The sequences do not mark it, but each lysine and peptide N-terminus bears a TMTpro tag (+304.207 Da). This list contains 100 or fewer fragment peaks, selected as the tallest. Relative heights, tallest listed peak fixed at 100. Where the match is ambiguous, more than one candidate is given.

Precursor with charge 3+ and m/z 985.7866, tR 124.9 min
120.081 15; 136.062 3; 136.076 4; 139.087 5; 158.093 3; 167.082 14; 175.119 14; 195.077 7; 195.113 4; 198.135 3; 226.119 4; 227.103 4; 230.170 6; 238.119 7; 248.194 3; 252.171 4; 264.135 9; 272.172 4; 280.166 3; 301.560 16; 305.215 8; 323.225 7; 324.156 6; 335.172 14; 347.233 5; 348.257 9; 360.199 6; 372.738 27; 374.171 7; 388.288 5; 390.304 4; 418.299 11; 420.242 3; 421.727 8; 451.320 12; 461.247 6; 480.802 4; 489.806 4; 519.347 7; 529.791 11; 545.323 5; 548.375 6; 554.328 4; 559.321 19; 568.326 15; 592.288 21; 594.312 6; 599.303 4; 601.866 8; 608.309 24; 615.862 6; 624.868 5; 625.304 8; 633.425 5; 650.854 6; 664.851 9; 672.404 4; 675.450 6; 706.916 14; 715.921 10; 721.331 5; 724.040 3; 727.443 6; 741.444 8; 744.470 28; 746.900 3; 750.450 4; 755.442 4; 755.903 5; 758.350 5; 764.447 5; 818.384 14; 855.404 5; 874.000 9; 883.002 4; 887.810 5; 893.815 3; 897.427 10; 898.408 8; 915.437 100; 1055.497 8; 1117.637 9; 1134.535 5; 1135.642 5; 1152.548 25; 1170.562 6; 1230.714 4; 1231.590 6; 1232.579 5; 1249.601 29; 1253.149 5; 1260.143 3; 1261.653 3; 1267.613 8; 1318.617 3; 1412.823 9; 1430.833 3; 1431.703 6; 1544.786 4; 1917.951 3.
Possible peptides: unidentified
Neutral mass: 2954.338 Da

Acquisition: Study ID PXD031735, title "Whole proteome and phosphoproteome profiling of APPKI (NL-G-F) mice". The sample was obtained from Mus musculus. Brain proteome and phosphoproteome of APP knock-in (NL-G-F) mice were profiled with TMT labelling and compared with wild type controls to understand molecular changes in amyloid pathology. Conditions of this sample: material: brain. The digesting enzyme was trypsin. Instrument: Q Exactive HF, HCD.